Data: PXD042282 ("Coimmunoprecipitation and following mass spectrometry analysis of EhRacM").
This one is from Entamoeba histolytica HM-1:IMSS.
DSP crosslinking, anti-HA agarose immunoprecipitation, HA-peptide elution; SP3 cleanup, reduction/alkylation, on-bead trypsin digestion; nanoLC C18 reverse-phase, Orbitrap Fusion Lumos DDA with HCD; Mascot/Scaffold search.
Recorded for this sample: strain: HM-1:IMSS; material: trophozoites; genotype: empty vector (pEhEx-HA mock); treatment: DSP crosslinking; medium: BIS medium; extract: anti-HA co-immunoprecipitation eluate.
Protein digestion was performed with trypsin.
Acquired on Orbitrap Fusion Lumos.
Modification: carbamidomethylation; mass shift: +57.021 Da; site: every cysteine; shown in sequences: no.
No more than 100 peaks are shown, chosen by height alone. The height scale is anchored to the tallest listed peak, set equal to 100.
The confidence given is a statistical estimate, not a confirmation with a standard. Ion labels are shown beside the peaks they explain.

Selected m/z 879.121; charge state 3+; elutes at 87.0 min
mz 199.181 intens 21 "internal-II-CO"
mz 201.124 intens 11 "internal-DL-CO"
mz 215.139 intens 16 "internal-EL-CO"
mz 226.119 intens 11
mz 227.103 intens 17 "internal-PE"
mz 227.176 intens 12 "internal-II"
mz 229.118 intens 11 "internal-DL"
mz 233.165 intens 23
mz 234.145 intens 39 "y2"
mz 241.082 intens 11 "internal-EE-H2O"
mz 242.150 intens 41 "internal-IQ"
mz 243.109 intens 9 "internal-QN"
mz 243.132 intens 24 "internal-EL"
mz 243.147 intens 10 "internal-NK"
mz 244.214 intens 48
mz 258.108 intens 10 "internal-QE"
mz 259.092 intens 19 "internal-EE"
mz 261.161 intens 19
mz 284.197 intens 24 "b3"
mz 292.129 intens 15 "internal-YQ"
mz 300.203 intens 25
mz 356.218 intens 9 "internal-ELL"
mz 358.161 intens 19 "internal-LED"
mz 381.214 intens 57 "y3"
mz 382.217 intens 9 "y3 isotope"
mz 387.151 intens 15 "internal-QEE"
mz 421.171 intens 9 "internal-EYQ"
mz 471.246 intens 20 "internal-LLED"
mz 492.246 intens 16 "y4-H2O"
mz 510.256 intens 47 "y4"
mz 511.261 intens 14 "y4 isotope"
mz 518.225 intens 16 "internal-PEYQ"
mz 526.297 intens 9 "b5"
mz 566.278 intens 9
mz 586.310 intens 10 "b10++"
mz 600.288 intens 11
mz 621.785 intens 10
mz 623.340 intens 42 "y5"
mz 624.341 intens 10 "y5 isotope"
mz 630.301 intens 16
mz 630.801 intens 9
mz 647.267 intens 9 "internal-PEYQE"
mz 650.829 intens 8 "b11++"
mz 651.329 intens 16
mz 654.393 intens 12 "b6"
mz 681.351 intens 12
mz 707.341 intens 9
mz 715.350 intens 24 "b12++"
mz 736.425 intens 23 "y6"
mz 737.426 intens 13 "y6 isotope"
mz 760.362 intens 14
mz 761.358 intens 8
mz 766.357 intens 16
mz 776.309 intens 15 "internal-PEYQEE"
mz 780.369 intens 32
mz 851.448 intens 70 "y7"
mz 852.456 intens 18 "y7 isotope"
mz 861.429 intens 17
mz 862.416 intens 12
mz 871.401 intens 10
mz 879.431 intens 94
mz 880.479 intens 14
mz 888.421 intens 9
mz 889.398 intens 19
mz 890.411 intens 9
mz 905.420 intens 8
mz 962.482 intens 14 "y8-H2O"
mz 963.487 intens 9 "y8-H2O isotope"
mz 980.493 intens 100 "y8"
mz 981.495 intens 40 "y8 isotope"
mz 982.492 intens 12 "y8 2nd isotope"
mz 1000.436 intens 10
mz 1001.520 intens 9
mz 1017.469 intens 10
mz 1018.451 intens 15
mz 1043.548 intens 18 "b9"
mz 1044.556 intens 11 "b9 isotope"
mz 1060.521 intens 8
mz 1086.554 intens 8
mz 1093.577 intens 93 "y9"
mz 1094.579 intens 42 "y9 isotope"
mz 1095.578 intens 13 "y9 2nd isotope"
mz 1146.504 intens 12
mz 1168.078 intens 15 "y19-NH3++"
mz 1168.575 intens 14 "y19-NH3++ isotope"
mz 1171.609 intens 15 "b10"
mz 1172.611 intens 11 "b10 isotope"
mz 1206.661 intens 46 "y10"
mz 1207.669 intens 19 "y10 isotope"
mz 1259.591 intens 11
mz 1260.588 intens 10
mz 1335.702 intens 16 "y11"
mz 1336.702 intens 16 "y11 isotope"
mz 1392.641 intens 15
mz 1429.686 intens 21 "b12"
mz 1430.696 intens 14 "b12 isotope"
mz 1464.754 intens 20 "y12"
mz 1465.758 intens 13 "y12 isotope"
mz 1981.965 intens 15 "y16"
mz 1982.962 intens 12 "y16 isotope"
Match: GIIQNKPEYQEELLEDLLEFSK
Estimated confidence: 99%
Modifications: none
Molecular formula: C119H187N27O40
Monoisotopic mass: 2634.3429 Da
Matched intensity: 70%
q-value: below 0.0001
Species: Entamoeba histolytica